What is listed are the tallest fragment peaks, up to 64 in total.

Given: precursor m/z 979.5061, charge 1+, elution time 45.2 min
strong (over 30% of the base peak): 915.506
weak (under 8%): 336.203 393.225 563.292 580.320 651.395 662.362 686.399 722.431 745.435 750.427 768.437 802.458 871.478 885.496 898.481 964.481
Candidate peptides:
  SM[+15.9949]GPVRVAF, low, 60%
Neutral mass: 978.499 Da
Assignments: 745.435 -> y7, 580.320 -> b6-CH4SO, 750.427 -> b8-CH4SO, 915.506 -> prec-CH4SO

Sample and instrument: The sample was taken from Homo sapiens. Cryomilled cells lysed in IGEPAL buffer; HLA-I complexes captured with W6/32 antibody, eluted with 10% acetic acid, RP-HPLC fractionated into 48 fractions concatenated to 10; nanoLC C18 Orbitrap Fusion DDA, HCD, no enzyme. No digest: the peptides were measured without adding a protease. Instrument | Orbitrap Fusion.